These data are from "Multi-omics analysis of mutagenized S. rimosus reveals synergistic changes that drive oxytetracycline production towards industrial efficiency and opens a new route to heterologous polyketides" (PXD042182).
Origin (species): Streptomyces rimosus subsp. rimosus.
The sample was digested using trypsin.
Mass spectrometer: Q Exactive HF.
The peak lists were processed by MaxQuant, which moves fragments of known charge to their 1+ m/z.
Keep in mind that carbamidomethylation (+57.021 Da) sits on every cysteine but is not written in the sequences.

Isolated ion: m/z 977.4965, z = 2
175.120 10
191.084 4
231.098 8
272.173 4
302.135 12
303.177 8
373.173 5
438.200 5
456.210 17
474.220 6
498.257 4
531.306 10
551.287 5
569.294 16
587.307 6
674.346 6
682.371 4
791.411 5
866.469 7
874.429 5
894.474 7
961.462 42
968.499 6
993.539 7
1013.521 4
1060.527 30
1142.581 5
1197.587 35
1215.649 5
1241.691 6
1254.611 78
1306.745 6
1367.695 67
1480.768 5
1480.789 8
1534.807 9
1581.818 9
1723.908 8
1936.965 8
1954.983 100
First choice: TEAATILGHVSAEEIEAGR, 99%
Mods: none; Formula: C82H136N24O31; Precursor mass error: -1.0 ppm; Explained intensity: 68%; Bond coverage: 13 of 18; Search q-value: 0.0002; From protein: Phenolphthiocerol synthesis polyketide synthase type I Pks15/1 (SRIMR7_01755, A0ABY3YSW9)
Assigned peaks:
175.120 10 y1
191.084 4 ?
231.098 8 b2
272.173 4 ?
302.135 12 b3
303.177 8 y3
373.173 5 b4
438.200 5 ?
456.210 17 b5-H2O
474.220 6 b5
498.257 4 ?
531.306 10 ?
551.287 5 ?
569.294 16 b6-H2O
587.307 6 b6
674.346 6 y6
682.371 4 ?
791.411 5 y15²⁺
866.469 7 a9
874.429 5 y8
894.474 7 b9
961.462 42 y9
968.499 6 precursor-H2O²⁺
993.539 7 b10
1013.521 4 ?
1060.527 30 y10
1142.581 5 ?
1197.587 35 y11
1215.649 5 ?
1241.691 6 ?
1254.611 78 y12
1306.745 6 ?
1367.695 67 y13
1480.768 5 y14
1480.789 8 ?
1534.807 9 ?
1581.818 9 y15
1723.908 8 y17
1936.965 8 ?
1954.983 100 ?